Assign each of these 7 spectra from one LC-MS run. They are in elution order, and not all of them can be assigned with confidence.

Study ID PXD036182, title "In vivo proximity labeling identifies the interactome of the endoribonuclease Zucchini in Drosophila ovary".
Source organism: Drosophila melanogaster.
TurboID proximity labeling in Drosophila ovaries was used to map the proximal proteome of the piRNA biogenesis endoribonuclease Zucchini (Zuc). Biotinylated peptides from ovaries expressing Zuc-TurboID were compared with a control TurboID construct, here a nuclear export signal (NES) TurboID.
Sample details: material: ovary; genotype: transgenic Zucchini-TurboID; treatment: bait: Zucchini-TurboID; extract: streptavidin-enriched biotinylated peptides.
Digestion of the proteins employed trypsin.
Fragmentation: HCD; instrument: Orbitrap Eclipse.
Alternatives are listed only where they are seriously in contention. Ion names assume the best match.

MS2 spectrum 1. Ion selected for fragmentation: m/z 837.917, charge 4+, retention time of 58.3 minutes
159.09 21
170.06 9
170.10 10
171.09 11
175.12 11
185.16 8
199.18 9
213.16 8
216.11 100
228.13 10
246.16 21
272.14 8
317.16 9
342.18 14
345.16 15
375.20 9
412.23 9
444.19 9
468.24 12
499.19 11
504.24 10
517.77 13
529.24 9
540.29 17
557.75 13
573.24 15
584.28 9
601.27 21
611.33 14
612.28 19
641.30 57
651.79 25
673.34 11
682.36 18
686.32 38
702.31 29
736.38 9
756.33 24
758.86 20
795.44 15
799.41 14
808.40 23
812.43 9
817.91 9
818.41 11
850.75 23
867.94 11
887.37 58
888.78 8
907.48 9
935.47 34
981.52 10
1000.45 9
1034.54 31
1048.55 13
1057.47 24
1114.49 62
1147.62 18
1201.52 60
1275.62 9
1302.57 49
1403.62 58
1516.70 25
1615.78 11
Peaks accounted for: 175.12 (y1+ +R); 246.16 (y2+ +A); 375.20 (y3+ +E); 504.24 (y4+ +E); 641.30 (y5+ +H); 756.33 (y6+ +D); 887.37 (y7+ +M); 444.19 (y7++); 1000.45 (y8+ +I); 1057.47 (y9+ +G); 529.24 (y9++); 1114.49 (y10+ +G); 557.75 (y10++); 1201.52 (y11+ +S); 601.27 (y11++); 1302.57 (y12+ +T); 651.79 (y12++); 1403.62 (y13+ +T); 702.31 (y13++); 1516.70 (y14+ +L); 758.86 (y14++); 1615.78 (y15+ +V); 808.40 (y15++); 1275.62 (y23++); 850.75 (y23+++); 345.16 (b2+ +[Carbamidomethyl]-WT); 573.24 (b4+ +NN); 686.32 (b5+ +L); 799.41 (b6+ +L); 736.38 (b12++); 817.91 (b13++ +Y); 216.11 (a1+); 317.16 (a2+); 185.16 (VL-CO internal); 213.16 (VL internal); 228.13 (NL internal); 342.18 (NNL internal); 673.34 (PSRQFG internal); 159.09 (immonium W); 818.41 (b13++ 13C)
Suggested sequence: [Carbamidomethyl]-WTNNLLPSRQFGYVVLTTSGGIMDHEEAR
Probability correct: 75%
Could also be: -

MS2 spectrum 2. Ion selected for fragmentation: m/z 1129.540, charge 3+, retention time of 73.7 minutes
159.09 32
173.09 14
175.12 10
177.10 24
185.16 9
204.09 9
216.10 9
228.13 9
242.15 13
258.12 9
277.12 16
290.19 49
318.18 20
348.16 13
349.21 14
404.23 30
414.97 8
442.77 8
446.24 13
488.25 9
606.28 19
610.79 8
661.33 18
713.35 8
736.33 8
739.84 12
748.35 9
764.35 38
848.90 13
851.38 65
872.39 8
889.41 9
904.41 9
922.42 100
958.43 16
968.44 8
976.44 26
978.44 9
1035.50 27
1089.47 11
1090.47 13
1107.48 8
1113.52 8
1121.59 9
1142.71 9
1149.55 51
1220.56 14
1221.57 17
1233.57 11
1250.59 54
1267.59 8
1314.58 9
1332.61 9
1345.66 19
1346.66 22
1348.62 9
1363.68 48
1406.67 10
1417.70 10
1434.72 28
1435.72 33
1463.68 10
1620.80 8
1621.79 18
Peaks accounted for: 175.12 (y1+ +R); 404.23 (y3+ +QT); 606.28 (y5+ +SD); 764.35 (y7+ +GT); 851.38 (y8+ +S); 922.42 (y9+ +A); 1035.50 (y10+ +I); 1149.55 (y11+ +N); 1250.59 (y12+ +T); 1363.68 (y13+ +L); 1434.72 (y14+ +A); 1620.80 (y15+ +W); 318.18 (b2+ +[Carbamidomethyl]-FL); 446.24 (b3+ +Q); 661.33 (b5+ +NT); 889.41 (b7+ +NN); 976.44 (b8+ +S); 1107.48 (b9+ +M); 1220.56 (b10+ +L); 1348.62 (b11+ +Q); 904.41 (y9-H2O+); 1233.57 (y12-NH3+); 1345.66 (y13-H2O+); 1346.66 (y13-NH3+); 1417.70 (y14-NH3+); 872.39 (b7-NH3+); 958.43 (b8-H2O+); 1089.47 (b9-H2O+); 1090.47 (b9-NH3+); 177.10 (a1+); 290.19 (a2+); 216.10 (NT internal); 228.13 (NI internal); 242.15 (LQ internal); 258.12 (AW internal); 277.12 (FE internal); 348.16 (FEA internal); 159.09 (immonium W); 1435.72 (y14+ 13C)
Suggested sequence: [Carbamidomethyl]-FLQNTNNSMLQFEAAWALTNIASGTSDQTR
Probability correct: 60%
Could also be: -

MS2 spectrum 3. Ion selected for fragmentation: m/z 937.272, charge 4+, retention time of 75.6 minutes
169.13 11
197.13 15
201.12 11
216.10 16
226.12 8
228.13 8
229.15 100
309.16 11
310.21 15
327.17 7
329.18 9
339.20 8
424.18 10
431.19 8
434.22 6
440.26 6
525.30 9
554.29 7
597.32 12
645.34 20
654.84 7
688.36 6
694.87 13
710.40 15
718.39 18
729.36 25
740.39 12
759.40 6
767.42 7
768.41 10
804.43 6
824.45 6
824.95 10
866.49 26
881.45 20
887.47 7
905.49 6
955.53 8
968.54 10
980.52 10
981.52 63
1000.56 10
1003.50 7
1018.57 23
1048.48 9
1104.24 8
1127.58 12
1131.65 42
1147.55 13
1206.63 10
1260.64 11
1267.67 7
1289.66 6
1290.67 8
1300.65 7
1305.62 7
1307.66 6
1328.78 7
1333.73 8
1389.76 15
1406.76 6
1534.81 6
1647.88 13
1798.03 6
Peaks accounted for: 229.15 (y2+ +PL); 968.54 (y9+); 597.32 (b6+); 710.40 (b7+ +L); 767.42 (b8+ +G); 866.49 (b9+ +V); 981.52 (b10+ +D); 1206.63 (b12+ +PQ); 1406.76 (b14+ +TV); 1534.81 (b15+ +Q); 1647.88 (b16+ +I); 824.45 (b16++); 1389.76 (b28++); 339.20 (y3-H2O+); 554.29 (y5-H2O+); 1289.66 (b13-H2O+); 645.34 (b13-H2O++); 694.87 (b14-H2O++); 759.40 (b15-NH3++); 1267.67 (b26-H2O++); 169.13 (PV-CO internal); 197.13 (PV internal); 201.12 (TV internal); 216.10 (SQ internal); 226.12 (PQ internal); 228.13 (VQ internal); 309.16 (PQT-H2O internal); 310.21 (IPV internal); 327.17 (PQT internal); 329.18 (QTV internal); 431.19 (SQSQ internal); 525.30 (PVLSQ internal); 1290.67 (b13-H2O+ 13C)
Suggested sequence: AFIGHALGVDPQTVQIPVIGGHSGVTILPVLSQSQPL
Probability correct: 90%
Could also be: -
PTMs: none; Backbone bonds with an ion: 11 of 36; Source protein: Malate dehydrogenase, mitochondrial (Mdh2, Q9VEB1)

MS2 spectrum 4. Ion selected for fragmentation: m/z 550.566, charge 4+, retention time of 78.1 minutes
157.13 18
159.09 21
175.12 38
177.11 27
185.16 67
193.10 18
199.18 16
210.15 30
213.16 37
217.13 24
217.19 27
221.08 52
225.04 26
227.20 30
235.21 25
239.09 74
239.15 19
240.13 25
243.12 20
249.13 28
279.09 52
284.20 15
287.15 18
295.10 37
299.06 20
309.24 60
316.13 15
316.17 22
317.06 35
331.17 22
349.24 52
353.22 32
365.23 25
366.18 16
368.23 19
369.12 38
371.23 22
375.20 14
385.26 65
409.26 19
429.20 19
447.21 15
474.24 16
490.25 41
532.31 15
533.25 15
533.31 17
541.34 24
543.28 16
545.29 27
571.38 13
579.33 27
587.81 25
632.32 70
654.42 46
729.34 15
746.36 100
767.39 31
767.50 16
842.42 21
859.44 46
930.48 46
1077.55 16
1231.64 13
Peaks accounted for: 175.12 (y1+ +R); 385.26 (y3+ +PL); 545.29 (y4+ +C[Carbamidomethyl]); 632.32 (y5+ +S); 746.36 (y6+ +N); 859.44 (y7+ +L); 930.48 (y8+ +A); 1077.55 (y9+ +F); 587.81 (y10++ +P); 213.16 (b2+ +VL); 284.20 (b3+ +A); 371.23 (b4+ +S); 541.34 (b6+ +GL); 654.42 (b7+ +L); 767.50 (b8+ +L); 368.23 (y3-NH3+); 729.34 (y6-NH3+); 842.42 (y7-NH3+); 353.22 (b4-H2O+); 185.16 (a2+); 316.17 (PFA internal)
Suggested sequence: VLASGLLLVTGPFALNSC[Carbamidomethyl]PLR picked at isotope +1
Probability correct: 99%
Could also be: -
PTMs: carbamidomethylation on C18; Backbone bonds with an ion: 15 of 20; Source protein: Large ribosomal subunit protein eL6 (RpL6, Q9V9W3)

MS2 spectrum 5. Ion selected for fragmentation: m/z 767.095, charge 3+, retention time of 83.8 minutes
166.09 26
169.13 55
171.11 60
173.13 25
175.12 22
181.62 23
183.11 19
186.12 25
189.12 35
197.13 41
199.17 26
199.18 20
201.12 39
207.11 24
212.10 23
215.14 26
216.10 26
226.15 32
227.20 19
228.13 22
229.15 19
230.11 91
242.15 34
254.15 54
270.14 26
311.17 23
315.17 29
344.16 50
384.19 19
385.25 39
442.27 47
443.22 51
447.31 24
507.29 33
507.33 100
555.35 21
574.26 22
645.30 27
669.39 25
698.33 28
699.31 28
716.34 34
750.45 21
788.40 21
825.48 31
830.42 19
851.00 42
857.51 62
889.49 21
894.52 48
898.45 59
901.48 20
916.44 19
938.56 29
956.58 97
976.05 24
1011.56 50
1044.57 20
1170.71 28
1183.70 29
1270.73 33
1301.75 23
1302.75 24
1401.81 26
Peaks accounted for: 189.12 (y2+ +GL); 385.25 (y4+ +PV); 442.27 (y5+ +G); 555.35 (y6+ +L); 857.51 (y9+ +KSS); 956.58 (y10+ +V); 1183.70 (y12+ +NI); 1270.73 (y13+ +S); 230.11 (b2+ +TQ); 344.16 (b3+ +N); 443.22 (b4+ +V); 574.26 (b5+ +M); 645.30 (b6+ +A); 716.34 (b7+ +A); 171.11 (y2-H2O+); 938.56 (y10-H2O+); 212.10 (b2-H2O+); 698.33 (b7-H2O+); 699.31 (b7-NH3+); 898.45 (b9-H2O+); 254.15 (GPV internal); 311.17 (GPVG internal); 315.17 (ISN internal)
Suggested sequence: TQNVMAALSISNIVKSSLGPVGL
Probability correct: 99%
Could also be: -
PTMs: none; Backbone bonds with an ion: 14 of 22; Source protein: T-complex protein 1 subunit alpha (CCT1, P12613)

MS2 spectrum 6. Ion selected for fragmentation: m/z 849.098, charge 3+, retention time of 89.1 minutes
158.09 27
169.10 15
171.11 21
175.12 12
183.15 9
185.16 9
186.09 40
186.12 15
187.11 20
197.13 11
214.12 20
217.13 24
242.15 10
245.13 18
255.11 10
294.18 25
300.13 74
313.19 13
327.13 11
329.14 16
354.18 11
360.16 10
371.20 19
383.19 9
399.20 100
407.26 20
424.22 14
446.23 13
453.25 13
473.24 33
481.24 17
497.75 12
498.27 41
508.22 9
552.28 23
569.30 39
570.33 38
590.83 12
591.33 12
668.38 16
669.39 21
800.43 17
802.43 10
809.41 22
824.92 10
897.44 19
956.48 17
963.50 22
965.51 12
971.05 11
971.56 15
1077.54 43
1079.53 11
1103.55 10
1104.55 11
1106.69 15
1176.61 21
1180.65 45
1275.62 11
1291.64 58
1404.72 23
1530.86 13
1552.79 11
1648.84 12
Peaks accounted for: 294.18 (y2+ +FK); 407.26 (y3+ +L); 570.33 (y4+ +Y); 800.43 (y6+ +MV); 963.50 (y7+ +Y); 1077.54 (y8+ +N); 1176.61 (y9+ +V); 1291.64 (y10+ +D); 1404.72 (y11+ +I); 1648.84 (y13+ +PF); 824.92 (y13++); 186.09 (b2+ +[Carbamidomethyl]-GA); 300.13 (b3+ +N); 399.20 (b4+ +V); 498.27 (b5+ +V); 569.30 (b6+ +A); 668.38 (b7+ +V); 897.44 (b9+ +ND); 481.24 (b5-NH3+); 552.28 (b6-NH3+); 158.09 (a2+); 371.20 (a4+); 171.11 (VA internal); 186.12 (NV-CO internal); 214.12 (NV internal); 217.13 (PF-CO internal); 245.13 (PF internal); 313.19 (NVV internal); 327.13 (NDP internal); 329.14 (VND internal); 360.16 (DPF internal); 424.22 (YLF internal); 473.24 (DPFI internal); 508.22 (VNYM internal)
Suggested sequence: [Carbamidomethyl]-GANVVAVNDPFIDVNYMVYLFK
Probability correct: 75%
Could also be: -

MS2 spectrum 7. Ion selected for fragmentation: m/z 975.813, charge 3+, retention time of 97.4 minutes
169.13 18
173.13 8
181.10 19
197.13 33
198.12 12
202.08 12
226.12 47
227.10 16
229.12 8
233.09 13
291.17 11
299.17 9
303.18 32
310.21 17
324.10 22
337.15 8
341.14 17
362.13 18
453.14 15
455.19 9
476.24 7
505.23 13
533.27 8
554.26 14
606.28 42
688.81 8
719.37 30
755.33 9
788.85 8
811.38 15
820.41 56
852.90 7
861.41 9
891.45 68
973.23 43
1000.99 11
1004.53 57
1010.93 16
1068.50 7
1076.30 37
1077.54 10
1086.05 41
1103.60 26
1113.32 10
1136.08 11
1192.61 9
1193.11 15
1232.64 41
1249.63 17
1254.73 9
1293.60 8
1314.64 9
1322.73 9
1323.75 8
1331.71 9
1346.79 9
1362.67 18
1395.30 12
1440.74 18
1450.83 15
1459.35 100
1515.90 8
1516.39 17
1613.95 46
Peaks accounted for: none made
Suggested sequence: no peptide assigned